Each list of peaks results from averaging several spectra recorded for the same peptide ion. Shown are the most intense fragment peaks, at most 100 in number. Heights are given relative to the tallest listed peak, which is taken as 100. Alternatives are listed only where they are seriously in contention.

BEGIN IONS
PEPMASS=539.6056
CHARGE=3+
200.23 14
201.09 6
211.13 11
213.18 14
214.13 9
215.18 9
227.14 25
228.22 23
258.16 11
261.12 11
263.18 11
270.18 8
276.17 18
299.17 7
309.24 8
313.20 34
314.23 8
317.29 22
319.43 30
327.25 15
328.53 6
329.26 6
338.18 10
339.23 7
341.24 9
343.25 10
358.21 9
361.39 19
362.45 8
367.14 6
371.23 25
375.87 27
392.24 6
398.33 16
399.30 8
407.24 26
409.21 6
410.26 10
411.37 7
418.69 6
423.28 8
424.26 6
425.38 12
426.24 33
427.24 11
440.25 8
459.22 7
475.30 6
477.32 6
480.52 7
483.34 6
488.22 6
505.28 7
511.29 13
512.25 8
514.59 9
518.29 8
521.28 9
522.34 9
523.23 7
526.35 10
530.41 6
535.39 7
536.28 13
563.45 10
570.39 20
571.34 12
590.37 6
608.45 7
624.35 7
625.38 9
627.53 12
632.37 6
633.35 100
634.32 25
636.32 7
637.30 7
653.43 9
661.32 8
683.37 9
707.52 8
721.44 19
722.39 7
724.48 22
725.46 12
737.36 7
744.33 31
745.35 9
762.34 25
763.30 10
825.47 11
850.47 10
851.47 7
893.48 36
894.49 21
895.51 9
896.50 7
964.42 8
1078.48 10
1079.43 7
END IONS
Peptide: VVNIINAMEPEMEK
Reliability: 99%
PTMs: none
Elemental formula: C69H117N17O23S2
Intensity explained: 41%
Backbone bonds with an ion: 10 of 13
From protein: Protein translocase subunit SecA (secA, P10408)
Protein's organism: Escherichia coli
Residues the ladder does not order: V1-N3, E13-K14
Peak assignments: 258.16 y2-H2O+ | 276.17 y2+ | 313.20 b3+ | 317.29 y5++ | 398.33 a4+ | 407.24 y3+ | 426.24 b4+ | 427.24 b4+ isotope | 518.29 y4-H2O+ | 536.28 y4+ | 625.38 a6+ | 633.35 y5+ | 634.32 y5+ isotope | 653.43 b6+ | 724.48 b7+ | 725.46 b7+ isotope | 744.33 y6-H2O+ | 762.34 y6+ | 763.30 y6+ isotope | 893.48 y7+ | 894.49 y7+ isotope | 964.42 y8+ | 1078.48 y9+ | 1079.43 y9+ isotope

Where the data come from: The sample was sourced from Escherichia coli. Fragmentation: HCD. Fragment m/z values are accurate only to about 0.5.